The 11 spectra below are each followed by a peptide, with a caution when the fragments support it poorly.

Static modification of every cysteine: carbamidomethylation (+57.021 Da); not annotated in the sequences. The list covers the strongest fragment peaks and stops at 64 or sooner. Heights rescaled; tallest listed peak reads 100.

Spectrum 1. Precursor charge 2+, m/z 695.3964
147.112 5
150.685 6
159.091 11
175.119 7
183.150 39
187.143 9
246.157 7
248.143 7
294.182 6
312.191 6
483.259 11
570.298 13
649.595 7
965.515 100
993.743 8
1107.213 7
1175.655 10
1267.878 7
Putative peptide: ITPIPVQAPSPNR
Confidence in the match: 0.90
What each peak is:
- y9, 965.515
- y5, 570.298
- y9++, 483.259
- y11, 1175.655
- a2, 187.143
- y1, 175.119
- b3-H2O, 294.182
- b3, 312.191

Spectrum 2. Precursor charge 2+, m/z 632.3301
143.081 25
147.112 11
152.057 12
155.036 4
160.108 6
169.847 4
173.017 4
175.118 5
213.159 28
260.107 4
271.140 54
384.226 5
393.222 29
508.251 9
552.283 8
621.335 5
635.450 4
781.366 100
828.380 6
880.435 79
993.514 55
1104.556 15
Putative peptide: AAQLVCIDAFR
Confidence in the match: 0.99
What each peak is:
- y6, 781.366
- y7, 880.435
- y8, 993.514
- b3, 271.140
- y3, 393.222
- LV internal, 213.159
- b2, 143.081
- y9-NH3, 1104.556
- y4, 508.251
- y9-H2O++, 552.283
- y1, 175.118
- y5, 621.335
- b4, 384.226
- VC internal, 260.107

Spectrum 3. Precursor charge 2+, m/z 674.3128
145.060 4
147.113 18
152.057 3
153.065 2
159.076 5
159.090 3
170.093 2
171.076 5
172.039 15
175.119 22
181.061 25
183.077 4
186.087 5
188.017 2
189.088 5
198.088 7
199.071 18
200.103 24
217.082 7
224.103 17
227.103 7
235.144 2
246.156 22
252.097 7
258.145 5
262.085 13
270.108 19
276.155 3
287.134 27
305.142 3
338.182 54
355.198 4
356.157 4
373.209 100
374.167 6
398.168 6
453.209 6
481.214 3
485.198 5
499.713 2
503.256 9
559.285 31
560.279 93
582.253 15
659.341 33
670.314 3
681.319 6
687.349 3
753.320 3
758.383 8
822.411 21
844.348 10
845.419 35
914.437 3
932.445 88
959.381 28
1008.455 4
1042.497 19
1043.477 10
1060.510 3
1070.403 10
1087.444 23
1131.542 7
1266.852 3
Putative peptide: ESAQSSAQWPEK
Confidence in the match: 0.99
What each peak is:
- y3, 373.209
- y8, 932.445
- y7, 845.419
- y4, 559.285
- SAQ internal, 287.134
- AQ internal, 200.103
- b3-H2O, 270.108
- y9-H2O, 1042.497
- b2-H2O, 199.071
- y1, 147.113
- y9-NH3, 1043.477
- y6, 758.383
- PE internal, 227.103
- b2, 217.082
- y10, 1131.542
- b4-H2O, 398.168
- SAQS internal, 374.167
- y2-H2O, 258.145
- b5-H2O, 485.198
- SA internal, 159.076
- a2, 189.088
- y3-H2O, 355.198
- y2, 276.155
- imm W, 159.090
- y5, 687.349
- y5-NH3, 670.314
- y8-H2O, 914.437
- y9, 1060.510

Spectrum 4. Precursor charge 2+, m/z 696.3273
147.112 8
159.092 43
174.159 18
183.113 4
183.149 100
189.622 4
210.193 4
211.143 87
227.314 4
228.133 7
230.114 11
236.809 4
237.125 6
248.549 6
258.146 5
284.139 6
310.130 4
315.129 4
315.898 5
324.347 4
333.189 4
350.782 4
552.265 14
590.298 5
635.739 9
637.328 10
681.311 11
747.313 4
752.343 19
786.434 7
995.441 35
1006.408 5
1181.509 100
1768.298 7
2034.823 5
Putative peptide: IPECLNCGGLMK
Confidence in the match: 0.60
What each peak is:
- y10, 1181.509
- a2, 183.149
- b2, 211.143
- y1, 147.112
- LN internal, 228.133

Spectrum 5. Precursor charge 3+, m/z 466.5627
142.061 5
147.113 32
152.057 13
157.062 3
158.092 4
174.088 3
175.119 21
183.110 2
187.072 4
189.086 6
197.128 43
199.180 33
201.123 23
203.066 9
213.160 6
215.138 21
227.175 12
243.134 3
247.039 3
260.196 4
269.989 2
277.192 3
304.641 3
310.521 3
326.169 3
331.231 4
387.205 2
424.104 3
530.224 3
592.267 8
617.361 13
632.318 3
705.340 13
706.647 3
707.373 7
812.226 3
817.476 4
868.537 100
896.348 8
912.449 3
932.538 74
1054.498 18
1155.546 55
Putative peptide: EITDRYCEAIK
Confidence in the match: 0.99
What each peak is:
- y9, 1155.546
- y1, 147.113
- a2, 215.138
- y8, 1054.498
- y3, 331.231
- y2, 260.196
- b3-H2O, 326.169
- b2, 243.134

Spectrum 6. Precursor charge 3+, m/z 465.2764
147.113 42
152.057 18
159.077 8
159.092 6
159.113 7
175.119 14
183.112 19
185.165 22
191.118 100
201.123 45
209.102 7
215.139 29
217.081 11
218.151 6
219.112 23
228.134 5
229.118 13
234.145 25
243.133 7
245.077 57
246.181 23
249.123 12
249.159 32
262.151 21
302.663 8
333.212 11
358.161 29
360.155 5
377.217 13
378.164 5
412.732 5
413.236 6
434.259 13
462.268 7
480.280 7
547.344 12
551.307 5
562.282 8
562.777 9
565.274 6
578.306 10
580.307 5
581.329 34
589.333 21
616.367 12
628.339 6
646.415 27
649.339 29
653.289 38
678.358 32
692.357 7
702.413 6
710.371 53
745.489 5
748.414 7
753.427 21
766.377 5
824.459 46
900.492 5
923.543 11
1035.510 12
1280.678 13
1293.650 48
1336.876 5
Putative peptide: LAHANAAVVLSTVK
Confidence in the match: 0.90
What each peak is:
- y1, 147.113
- b7, 649.339
- y6, 646.415
- y2, 246.181
- y4, 434.259
- y5, 547.344
- b6, 578.306
- b8, 748.414
- y7, 745.489

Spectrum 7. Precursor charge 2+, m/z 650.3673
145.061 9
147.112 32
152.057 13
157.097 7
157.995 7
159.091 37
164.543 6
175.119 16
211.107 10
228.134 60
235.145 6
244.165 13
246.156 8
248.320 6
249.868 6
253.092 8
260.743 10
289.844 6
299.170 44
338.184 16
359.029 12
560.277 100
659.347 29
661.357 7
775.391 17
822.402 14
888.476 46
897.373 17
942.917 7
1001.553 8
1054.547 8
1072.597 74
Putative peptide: VQAILNIGNETK
Confidence in the match: 0.99
What each peak is:
- y10, 1072.597
- b2, 228.134
- y8, 888.476
- b3, 299.170
- y1, 147.112
- y7, 775.391
- b2-NH3, 211.107
- y9, 1001.553

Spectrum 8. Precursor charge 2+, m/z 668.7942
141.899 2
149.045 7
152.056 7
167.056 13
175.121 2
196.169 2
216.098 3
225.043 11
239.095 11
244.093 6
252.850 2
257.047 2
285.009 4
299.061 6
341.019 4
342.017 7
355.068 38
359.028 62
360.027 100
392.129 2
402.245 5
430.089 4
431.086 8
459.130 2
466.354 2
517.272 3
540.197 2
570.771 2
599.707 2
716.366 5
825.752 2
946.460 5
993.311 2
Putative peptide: NEM[Oxidation]TEQADLNR
Confidence in the match: 0.90
What each peak is:
- b2, 244.093
- y6, 716.366
- y3, 402.245
- y8, 946.460
- a2, 216.098
- y4, 517.272
- y1, 175.121

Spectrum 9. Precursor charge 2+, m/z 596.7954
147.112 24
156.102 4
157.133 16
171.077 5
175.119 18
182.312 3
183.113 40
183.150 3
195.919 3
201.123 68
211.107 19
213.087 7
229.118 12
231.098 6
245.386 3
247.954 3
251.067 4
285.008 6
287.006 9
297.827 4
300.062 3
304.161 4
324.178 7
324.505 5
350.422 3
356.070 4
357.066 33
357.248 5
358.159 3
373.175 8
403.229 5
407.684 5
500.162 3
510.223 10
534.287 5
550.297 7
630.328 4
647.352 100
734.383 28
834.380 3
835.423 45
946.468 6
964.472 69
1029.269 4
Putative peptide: EVETSPFVER
Confidence in the match: 0.99
What each peak is:
- y5, 647.352
- y8, 964.472
- a2, 201.123
- y7, 835.423
- y6, 734.383
- b2-H2O, 211.107
- y1, 175.119
- b2, 229.118
- y4, 550.297
- y5++, 324.178
- ET-H2O internal, 213.087
- ET internal, 231.098
- y8-H2O, 946.468
- y3, 403.229
- y5-NH3, 630.328
- y2, 304.161
- b3, 358.159

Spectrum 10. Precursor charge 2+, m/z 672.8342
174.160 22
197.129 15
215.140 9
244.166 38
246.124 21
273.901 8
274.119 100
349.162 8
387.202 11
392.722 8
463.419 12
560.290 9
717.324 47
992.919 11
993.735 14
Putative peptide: SWLLQPTCDPK
Confidence in the match: 0.90
What each peak is:
- b2, 274.119
- y6, 717.324
- y2, 244.166
- a2, 246.124
- b3, 387.202

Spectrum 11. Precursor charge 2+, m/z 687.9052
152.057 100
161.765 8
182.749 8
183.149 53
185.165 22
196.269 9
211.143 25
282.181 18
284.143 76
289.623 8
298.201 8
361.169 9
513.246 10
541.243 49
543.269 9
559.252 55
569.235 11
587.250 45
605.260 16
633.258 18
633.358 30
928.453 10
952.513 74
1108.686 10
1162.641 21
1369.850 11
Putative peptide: VIPLAFTPLFEK
Confidence in the match: 0.90
What each peak is:
- y8, 952.513
- y5, 633.358
- a2, 185.165
- y10, 1162.641
- PLA internal, 282.181

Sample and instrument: This sample is of Caenorhabditis elegans origin. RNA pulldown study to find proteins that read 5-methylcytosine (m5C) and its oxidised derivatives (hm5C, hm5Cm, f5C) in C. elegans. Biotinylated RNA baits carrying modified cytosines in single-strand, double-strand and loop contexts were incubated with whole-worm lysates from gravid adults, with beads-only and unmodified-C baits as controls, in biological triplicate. Digestion of the proteins employed trypsin. The instrument in this experiment was Q Exactive. Where isotope peaks gave a fragment's charge, it was converted to its singly charged m/z.